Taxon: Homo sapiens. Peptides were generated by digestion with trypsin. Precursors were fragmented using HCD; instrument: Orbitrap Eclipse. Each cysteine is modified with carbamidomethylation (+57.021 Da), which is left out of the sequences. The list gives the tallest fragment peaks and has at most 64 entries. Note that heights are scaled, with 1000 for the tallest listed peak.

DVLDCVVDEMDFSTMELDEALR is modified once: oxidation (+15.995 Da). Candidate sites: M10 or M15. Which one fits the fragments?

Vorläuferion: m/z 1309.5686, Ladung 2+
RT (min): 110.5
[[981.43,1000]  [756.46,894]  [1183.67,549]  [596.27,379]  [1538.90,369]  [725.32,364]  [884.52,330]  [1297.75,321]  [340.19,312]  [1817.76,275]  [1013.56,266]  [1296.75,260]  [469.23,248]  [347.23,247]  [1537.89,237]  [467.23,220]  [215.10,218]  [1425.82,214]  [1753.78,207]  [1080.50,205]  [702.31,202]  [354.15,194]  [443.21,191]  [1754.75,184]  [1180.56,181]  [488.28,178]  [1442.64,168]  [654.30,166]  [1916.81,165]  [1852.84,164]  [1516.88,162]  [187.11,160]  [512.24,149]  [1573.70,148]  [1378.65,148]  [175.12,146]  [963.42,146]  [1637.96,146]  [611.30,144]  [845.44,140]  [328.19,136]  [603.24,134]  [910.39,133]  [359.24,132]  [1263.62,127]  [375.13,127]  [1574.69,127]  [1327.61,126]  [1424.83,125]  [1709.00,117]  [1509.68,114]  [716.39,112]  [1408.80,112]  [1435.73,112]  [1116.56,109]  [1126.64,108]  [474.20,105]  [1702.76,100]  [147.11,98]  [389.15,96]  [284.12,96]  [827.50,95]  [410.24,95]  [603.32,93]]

Site = M15; peptide = DVLDCVVDEMDFSTM(ox)ELDEALR. The observation of y10 at 1180.56, y11 at 1327.61 and y12 at 1442.64 is consistent with M15 and inconsistent with M10.

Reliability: 99%
Fragment assignments: 175.12 = y1 | 187.11 = a2 | 215.10 = b2 | 328.19 = b3 | 359.24 = y3 | 375.13 = internal-DCV | 389.15 = internal-LDC | 443.21 = b4 | 474.20 = internal-DCVV | 488.28 = y4 | 603.24 = b5 | 603.32 = y5 | 702.31 = b6 | 716.39 = y6 | 845.44 = y7 | 1116.56 = y10-CH4SO | 1180.56 = y10 | 1263.62 = y11-CH4SO | 1327.61 = y11 | 1378.65 = y12-CH4SO | 1442.64 = y12 | 1573.70 = y13 | 1702.76 = y14 | 1817.76 = y15 | 1852.84 = y16-CH4SO | 1916.81 = y16